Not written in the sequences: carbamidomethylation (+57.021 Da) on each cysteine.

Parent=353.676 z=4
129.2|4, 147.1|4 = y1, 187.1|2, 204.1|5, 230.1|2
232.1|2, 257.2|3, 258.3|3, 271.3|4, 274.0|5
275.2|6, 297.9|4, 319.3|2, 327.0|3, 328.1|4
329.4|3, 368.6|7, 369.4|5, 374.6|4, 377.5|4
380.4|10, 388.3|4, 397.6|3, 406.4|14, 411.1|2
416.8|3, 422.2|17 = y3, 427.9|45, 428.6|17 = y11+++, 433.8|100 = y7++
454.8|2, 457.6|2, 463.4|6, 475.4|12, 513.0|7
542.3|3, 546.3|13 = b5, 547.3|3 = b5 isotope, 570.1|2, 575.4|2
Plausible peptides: {"EEISSMVLTKM(ox)K": "15%", "EEISSM(ox)VLTKMK": "10%", "EIPFSYLVGDSGK": "5%"}
Observed mass: 1410.675 Da

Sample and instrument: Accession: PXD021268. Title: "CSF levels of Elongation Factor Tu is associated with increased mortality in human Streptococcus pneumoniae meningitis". The sample under study is from Homo sapiens. Conditions of this sample: material: cerebrospinal fluid; clinical group: pneumococcal meningitis; time: hospital admission, before antibiotics. enzyme=trypsin. Setup: LTQ Orbitrap, CID. Fragments were measured at unit resolution, so match them within 0.5 m/z.